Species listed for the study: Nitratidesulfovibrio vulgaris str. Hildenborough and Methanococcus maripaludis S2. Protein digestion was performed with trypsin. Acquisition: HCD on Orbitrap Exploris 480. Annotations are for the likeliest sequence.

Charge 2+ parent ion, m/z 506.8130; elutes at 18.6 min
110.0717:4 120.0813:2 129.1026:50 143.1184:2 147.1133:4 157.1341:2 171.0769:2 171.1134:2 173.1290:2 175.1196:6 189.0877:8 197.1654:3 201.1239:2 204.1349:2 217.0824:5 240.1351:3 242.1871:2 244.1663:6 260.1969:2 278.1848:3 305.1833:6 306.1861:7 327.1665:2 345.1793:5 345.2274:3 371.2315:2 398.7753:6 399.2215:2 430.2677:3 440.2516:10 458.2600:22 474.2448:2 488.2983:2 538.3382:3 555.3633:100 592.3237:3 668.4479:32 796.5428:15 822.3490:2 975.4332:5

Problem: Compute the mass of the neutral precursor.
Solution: Take the m/z, subtract 1.00728, multiply what remains by 2, and you get 1011.611 Da.

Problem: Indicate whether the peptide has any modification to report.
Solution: None to report.

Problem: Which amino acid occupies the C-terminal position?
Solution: R, that is, arginine.

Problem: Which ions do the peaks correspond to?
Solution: y1 = 175.1196, y3 = 345.2274, y5 = 555.3633, y5^2 = 278.1848, y6 = 668.4479, y7 = 796.5428, y7^2 = 398.7753, b2 = 217.0824, b3 = 345.1793, b4 = 458.2600, y5-NH3 = 538.3382, b3-H2O = 327.1665, b4-H2O = 440.2516, a2 = 189.0877, a4 = 430.2677, internal IG-CO = 143.1184, internal IG = 171.1134, internal KL = 242.1871, internal EKL = 371.2315

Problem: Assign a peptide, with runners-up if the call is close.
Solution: {"SEKLPIGIR": "99%"}

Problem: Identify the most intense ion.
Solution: At m/z 555.3633: y5, corresponding to the last 5 residues (PIGIR), charge 1+.

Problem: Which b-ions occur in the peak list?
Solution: b2, b3 and b4.

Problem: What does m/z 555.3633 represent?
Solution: The m/z 555.3633 peak is y5, meaning the last 5 residues (PIGIR), charge 1+.

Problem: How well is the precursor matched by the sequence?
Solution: The mass error is +3.7 ppm, as the calculated m/z is 506.8111.